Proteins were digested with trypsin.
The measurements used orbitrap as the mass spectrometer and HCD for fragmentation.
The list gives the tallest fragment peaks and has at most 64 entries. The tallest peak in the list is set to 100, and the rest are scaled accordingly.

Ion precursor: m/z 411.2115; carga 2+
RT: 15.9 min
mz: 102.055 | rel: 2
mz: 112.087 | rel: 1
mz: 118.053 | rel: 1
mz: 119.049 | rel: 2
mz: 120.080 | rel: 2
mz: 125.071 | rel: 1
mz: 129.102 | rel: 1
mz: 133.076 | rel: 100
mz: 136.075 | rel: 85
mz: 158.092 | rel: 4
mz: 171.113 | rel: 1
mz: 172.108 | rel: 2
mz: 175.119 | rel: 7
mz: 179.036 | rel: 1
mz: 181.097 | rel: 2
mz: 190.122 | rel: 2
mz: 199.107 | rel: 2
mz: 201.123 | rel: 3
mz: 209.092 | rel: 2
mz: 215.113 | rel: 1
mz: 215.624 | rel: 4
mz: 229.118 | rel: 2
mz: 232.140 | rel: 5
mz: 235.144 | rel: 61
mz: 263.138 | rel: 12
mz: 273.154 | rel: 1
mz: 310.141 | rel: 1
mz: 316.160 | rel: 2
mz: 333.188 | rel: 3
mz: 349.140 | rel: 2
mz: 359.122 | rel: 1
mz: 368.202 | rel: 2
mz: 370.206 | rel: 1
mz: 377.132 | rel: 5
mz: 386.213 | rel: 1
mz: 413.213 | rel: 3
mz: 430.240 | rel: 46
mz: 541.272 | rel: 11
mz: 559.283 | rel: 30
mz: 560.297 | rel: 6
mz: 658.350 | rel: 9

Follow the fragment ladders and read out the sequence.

Taking the precursor at m/z 411.2115 with its charge of 2+, we get a neutral mass of 820.408 Da.

y series read C-terminus first; origin at water plus a proton (19.018):
y1 175.119: +156.101 = R
y2 232.140: +57.021 = G
y3 333.188: +101.048 = T
y4 430.240: +97.052 = P
y5 559.283: +129.043 = E
y6 658.350: +99.067 = V
Difference between MH+ and the last y ion: 163.07 = Y

matched_peptide = YVEPTGR; calculated_mass = 820.408 Da.

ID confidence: 99%
Ions assigned:
E immonium: 102.055
R-NH3 immonium: 112.087
Y immonium: 136.075
y1-NH3: 158.092
internal PT-CO: 171.113
y1: 175.119
internal PT-H2O: 181.097
internal PT: 199.107
internal VE-CO: 201.123
y2-NH3: 215.113
y4 2+: 215.624
internal VE: 229.118
y2: 232.140
a2: 235.144
b2: 263.138
y3-NH3: 316.160
y3: 333.188
y4-NH3: 413.213
y4: 430.240
y5-H2O: 541.272
y5: 559.283
y6: 658.350